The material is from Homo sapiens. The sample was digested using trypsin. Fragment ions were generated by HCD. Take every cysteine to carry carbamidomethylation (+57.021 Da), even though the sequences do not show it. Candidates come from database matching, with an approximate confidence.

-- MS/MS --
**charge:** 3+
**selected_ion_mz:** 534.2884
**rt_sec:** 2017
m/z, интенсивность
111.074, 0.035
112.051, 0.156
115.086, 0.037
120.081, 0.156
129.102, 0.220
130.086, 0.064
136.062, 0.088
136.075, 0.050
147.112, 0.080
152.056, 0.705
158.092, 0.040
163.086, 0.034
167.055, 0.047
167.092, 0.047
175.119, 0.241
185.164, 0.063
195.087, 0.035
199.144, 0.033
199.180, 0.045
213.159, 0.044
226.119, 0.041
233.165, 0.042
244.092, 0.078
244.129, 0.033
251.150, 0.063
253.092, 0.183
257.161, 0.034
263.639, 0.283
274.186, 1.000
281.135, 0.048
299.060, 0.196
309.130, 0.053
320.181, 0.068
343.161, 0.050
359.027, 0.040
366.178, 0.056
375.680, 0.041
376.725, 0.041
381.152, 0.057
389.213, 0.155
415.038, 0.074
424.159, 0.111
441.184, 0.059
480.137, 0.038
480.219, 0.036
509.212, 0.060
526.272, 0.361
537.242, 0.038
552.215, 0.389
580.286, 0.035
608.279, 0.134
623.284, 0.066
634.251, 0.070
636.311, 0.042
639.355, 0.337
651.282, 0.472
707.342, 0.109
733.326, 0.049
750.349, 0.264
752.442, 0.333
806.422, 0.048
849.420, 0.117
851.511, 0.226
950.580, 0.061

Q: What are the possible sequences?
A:
- (+43.01)-AGHDQVVVLLHDVR: 0.99

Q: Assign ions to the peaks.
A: 158.092 [y1-NH3] | 167.092 [GH-CO internal] | 175.119 [y1] | 185.164 [VL-CO internal] | 195.087 [GH internal] | 199.144 [VV internal] | 213.159 [VL internal] | 244.092 [DQ internal] | 251.150 [LH internal] | 253.092 [HD internal] | 257.161 [y2-NH3] | 263.639 [y4²⁺] | 274.186 [y2] | 281.135 [a3] | 309.130 [b3] | 320.181 [y5²⁺] | 343.161 [DQV internal] | 366.178 [LHD internal] | 375.680 [b7²⁺] | 376.725 [y6²⁺] | 381.152 [HDQ internal] | 389.213 [y3] | 424.159 [b4] | 480.219 [HDQV internal] | 526.272 [y4] | 552.215 [b5] | 623.284 [a6] | 634.251 [b6-NH3] | 639.355 [y5] | 651.282 [b6] | 733.326 [b7-NH3] | 750.349 [b7] | 752.442 [y6] | 849.420 [b8] | 851.511 [y7] | 950.580 [y8]